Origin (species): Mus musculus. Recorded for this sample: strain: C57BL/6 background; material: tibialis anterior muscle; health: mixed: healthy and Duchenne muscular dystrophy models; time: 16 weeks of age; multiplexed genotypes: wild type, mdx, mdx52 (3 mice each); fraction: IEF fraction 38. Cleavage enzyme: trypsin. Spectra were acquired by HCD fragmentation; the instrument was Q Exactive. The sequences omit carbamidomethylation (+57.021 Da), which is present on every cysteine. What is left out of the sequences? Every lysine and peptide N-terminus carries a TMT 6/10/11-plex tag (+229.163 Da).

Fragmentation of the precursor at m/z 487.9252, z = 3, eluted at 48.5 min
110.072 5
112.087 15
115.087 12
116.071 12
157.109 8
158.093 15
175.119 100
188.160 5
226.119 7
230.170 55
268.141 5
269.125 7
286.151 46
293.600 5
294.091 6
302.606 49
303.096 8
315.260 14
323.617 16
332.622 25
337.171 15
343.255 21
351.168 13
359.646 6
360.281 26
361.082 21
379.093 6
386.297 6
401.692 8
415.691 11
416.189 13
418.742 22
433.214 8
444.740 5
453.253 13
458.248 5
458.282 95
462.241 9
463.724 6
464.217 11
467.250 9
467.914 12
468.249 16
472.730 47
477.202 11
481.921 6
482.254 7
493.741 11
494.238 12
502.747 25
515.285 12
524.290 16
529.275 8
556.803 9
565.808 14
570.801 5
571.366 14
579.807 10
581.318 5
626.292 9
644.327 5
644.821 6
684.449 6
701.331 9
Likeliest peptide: IDIIPNPQER plus a calcium ion in place of two protons (+37.947 Da), site not determined
Conf.: 0.90
Protein: Heat shock protein HSP 90-beta (Hsp90ab1, P11499)
Protein positions: 73-82
Peak assignments:
110.072 5 ?
112.087 15 imm R-NH3
115.087 12 ?
116.071 12 ?
157.109 8 y1-H2O+
158.093 15 y1-NH3+
175.119 100 y1+
188.160 5 ?
226.119 7 ?
230.170 55 intact tag
268.141 5 ?
269.125 7 ?
286.151 46 ?
293.600 5 ?
294.091 6 ?
302.606 49 ?
303.096 8 ?
315.260 14 a1+
323.617 16 ?
332.622 25 y5-NH3++
337.171 15 ?
343.255 21 b1+
351.168 13 ?
359.646 6 ?
360.281 26 ?
361.082 21 ?
379.093 6 ?
386.297 6 ?
401.692 8 ?
415.691 11 ?
416.189 13 ?
418.742 22 ?
433.214 8 ?
444.740 5 ?
453.253 13 ?
458.248 5 ?
458.282 95 b2+
462.241 9 ?
463.724 6 ?
464.217 11 ?
467.250 9 ?
467.914 12 ?
468.249 16 ?
472.730 47 ?
477.202 11 ?
481.921 6 parent-H2O+++
482.254 7 parent-NH3+++
493.741 11 y8-H2O++
494.238 12 y8-NH3++
502.747 25 y8++
515.285 12 ?
524.290 16 ?
529.275 8 ?
556.803 9 ?
565.808 14 ?
570.801 5 ?
571.366 14 b3+
579.807 10 ?
581.318 5 ?
626.292 9 ?
644.327 5 ?
644.821 6 ?
684.449 6 b4+
701.331 9 ?